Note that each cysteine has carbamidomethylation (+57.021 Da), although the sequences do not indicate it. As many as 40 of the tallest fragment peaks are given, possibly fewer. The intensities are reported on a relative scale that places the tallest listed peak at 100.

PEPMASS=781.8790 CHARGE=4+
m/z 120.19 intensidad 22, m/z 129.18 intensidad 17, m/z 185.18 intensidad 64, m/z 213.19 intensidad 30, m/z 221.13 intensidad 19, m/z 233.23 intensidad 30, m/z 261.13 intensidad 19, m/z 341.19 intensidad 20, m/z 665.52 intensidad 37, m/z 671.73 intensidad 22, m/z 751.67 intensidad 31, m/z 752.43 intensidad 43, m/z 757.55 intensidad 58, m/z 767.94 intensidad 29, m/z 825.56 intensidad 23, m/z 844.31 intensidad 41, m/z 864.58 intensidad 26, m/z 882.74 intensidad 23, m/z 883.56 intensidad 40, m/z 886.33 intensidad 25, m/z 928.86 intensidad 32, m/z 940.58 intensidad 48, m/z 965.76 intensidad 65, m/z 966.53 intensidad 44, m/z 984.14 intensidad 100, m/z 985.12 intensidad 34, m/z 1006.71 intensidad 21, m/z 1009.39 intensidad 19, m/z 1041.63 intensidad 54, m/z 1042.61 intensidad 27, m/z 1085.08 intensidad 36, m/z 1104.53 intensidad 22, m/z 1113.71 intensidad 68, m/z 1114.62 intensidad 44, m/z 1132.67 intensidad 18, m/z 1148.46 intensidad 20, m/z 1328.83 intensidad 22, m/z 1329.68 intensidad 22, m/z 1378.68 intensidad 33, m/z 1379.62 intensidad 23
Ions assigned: immonium F (120.19), y(1)-H2O (129.18), a(2) (185.18), b(2) (213.19), b(3) (341.19), b(7) (752.43), y(14)^2 (767.94), y(15)^2 (825.56), y(25)^3 (886.33), y(26)^3 (928.86), y(17)^2 (940.58), y(18)^2 (984.14), y(28)^3 (1009.39), y(19)^2 (1041.63), y(20)^2 (1085.08), y(21)-H2O^2 (1104.53), y(21)^2 (1113.71), y(25)^2 (1328.83)
Match: VLQKPSVFGSDSDDDETSVSESLQREAAK (0.90)
Modified residues: none
Calculated mass: 3123.4844 Da
Matched intensity: 49%
Bonds covered: 12 of 28
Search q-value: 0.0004
Source protein: Nuclear speckle splicing regulatory protein 1 (Nsrp1, Q5NCR9)
Organism: Mus musculus
Observed mass: 3123.487 Da

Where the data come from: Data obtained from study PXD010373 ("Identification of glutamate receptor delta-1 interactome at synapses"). Derived from Mus musculus. Cleavage enzyme: trypsin. Fragmentation was carried out by HCD, with Orbitrap Fusion Lumos as the instrument. Fragments were measured at unit resolution, so match them within 0.5 m/z.